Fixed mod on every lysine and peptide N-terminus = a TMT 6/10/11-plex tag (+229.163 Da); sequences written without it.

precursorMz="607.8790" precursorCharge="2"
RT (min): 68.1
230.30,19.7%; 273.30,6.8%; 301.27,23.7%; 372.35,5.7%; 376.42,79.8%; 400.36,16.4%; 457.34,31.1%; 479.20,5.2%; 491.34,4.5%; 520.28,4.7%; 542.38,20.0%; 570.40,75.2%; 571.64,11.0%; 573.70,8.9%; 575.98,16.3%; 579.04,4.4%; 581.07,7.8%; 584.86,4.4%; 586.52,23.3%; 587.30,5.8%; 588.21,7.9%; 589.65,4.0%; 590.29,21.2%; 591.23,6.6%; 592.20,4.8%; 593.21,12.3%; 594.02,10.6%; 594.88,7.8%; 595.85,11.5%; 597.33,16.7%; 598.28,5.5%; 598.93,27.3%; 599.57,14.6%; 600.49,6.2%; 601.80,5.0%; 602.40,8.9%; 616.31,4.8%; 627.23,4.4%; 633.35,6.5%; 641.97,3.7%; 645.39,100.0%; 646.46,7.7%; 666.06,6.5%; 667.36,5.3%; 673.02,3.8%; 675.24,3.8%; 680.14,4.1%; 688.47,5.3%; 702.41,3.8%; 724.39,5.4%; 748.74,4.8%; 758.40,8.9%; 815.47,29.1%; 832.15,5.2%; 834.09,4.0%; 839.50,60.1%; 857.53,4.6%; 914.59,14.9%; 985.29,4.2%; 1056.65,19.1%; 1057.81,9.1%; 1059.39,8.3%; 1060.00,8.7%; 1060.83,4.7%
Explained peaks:
376.42	y1 +K
491.34	y2 +D
645.39	y4 +PG
758.40	y5 +L
815.47	y6 +G
914.59	y7 +V
301.27	b1 +A
400.36	b2 +V
457.34	b3 +G
570.40	b4 +L
667.36	b5 +P
724.39	b6 +G
839.50	b7 +D
273.30	a1
372.35	a2
542.38	a4
598.93	precursor-H2O++
646.46	y4 isotope
Top candidate: AVGLPGDK
Probability correct: 99%
Modified residues: only the fixed ones
Chemical formula: C49[13C]8H97N11[15N]2O15
Precursor mass error: -0.1 ppm
Observed mass: 1213.743 Da

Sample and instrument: Proteins were cut into peptides with trypsin. Spectra were recorded on Orbitrap Fusion Lumos using CID fragmentation. Fragment masses are of low resolution, good to about 0.5 m/z.